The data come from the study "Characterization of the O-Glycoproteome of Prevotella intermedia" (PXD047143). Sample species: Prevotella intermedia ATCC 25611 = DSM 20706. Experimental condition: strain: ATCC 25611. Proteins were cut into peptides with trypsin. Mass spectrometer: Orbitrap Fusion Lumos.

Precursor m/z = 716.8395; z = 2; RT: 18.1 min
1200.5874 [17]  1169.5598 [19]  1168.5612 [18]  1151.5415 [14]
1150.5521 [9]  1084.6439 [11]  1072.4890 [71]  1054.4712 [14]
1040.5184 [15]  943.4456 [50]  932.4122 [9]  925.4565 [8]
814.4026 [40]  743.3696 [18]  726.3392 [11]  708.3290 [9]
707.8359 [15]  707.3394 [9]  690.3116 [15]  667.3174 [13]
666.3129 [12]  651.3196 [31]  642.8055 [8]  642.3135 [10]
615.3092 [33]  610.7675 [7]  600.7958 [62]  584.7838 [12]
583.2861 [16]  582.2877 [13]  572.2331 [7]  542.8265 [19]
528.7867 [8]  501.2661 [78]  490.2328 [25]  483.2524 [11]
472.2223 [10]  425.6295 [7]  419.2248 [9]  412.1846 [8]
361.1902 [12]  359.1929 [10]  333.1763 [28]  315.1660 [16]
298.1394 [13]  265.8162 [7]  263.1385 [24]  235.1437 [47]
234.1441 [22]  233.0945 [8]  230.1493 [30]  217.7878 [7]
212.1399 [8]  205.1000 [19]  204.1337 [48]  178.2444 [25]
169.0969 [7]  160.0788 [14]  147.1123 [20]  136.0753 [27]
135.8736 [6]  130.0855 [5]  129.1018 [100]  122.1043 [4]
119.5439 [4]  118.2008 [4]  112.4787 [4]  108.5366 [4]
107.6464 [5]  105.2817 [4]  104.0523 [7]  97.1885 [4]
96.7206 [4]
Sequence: MTKEEAQNPAEGK
P(correct): 99%
Close rivals: nothing close
Intensity explained: 66%; Bond coverage: 11 of 12; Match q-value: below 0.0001; Taxon: Prevotella intermedia; Order not fixed by the main ion series: P9-A10
Ion assignments: 129.1018 [y_1-H2O], 501.2661 [y_5], 1072.4890 [y_10], 600.7958 [y_11++], 943.4456 [y_9], 204.1337 [y_2], 814.4026 [y_8], 615.3092 [y_6], 651.3196 [y_12++], 230.1493 [internal TK], 333.1763 [y_3], 490.2328 [b_4], 147.1123 [y_1], 205.1000 [a_2], 743.3696 [y_7], 1200.5874 [y_11], 315.1660 [y_3-H2O], 707.8359 [precursor-H2O++], 690.3116 [b_6], 1054.4712 [y_10-H2O], 298.1394 [internal PAE], 361.1902 [b_3], 726.3392 [y_7-NH3], 483.2524 [y_5-H2O], 472.2223 [y_9++], 359.1929 [internal TKE], 642.3135 [y_12-H2O++], 932.4122 [b_8], 708.3290 [precursor-NH3++], 233.0945 [b_2], 412.1846 [internal NPAE], 642.8055 [y_12-NH3++], 212.1399 [internal TK-H2O], 104.0523 [imm M], 169.0969 [internal PA], 130.0855 [y_1-NH3]